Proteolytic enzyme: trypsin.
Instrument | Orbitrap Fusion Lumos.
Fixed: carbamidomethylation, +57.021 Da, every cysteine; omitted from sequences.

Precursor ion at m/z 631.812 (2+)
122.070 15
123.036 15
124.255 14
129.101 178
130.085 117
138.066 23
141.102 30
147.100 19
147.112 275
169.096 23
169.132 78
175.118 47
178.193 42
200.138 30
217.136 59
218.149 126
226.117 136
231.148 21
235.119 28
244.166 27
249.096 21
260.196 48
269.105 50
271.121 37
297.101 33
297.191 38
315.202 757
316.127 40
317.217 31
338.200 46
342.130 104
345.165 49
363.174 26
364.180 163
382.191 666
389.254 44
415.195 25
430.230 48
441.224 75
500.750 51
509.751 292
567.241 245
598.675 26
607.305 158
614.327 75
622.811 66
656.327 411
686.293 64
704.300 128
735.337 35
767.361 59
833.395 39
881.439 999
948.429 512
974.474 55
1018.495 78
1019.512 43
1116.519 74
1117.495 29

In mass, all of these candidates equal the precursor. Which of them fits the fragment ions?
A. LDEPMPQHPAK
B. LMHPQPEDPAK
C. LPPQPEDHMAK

LMHPQPEDPAK, candidate B. Ion matches (b and y): 5 for A, 14 for B and 3 for C.

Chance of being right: 99%
Ions assigned: 129.101 [y1-H2O] | 130.085 [y1-NH3] | 141.102 [int(PA-CO)] | 147.112 [y1] | 169.096 [int(PA)] | 200.138 [y2-H2O] | 217.136 [a2] | 218.149 [y2] | 226.117 [int(PQ)] | 235.119 [int(HP)] | 269.105 [int(MH)] | 297.191 [y3-H2O] | 315.202 [y3] | 342.130 [int(PED)] | 364.180 [b3-H2O] | 382.191 [b3] | 430.230 [y4] | 441.224 [y8(2+)] | 500.750 [y9-H2O(2+)] | 509.751 [y9(2+)] | 567.241 [int(PQPED)] | 607.305 [b5] | 622.811 [precursor-H2O(2+)] | 656.327 [y6] | 767.361 [y7-NH3] | 833.395 [b7] | 881.439 [y8] | 948.429 [b8] | 1018.495 [y9] | 1116.519 [b10]